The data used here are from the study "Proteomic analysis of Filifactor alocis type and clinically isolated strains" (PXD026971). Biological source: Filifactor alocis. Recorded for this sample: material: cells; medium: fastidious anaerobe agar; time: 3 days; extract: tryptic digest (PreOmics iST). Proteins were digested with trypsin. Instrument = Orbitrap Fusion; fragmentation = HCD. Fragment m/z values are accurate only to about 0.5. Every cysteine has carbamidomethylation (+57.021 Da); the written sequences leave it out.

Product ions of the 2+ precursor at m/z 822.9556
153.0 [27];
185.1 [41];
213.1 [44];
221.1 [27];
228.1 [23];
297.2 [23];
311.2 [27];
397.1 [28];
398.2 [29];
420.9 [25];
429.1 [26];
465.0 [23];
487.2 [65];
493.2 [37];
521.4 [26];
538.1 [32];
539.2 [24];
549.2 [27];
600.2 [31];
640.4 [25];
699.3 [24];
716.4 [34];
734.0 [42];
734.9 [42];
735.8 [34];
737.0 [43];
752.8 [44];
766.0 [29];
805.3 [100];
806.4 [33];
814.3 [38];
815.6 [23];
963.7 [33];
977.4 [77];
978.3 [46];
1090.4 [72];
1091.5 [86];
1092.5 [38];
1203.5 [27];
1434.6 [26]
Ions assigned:
mz,ion
185.1,a2
213.1,b2
487.2,y4
538.1,b5-NH3
600.2,y5
640.4,a6
699.3,y6
814.3,y7
977.4,y8
978.3,y8 isotope
1090.4,y9
1203.5,y10
Putative IDs:
  VLDNLLYDVIGPWK	0.99
Molecular formula: C79H121N17O21; Backbone bonds with an ion: 8 of 13; Protein: Uncharacterized protein (HMPREF0389_00225, D6GRL9); Position in protein: 152-165; Residues whose order the peaks leave open: V1-L2, D3-N4, G11-K14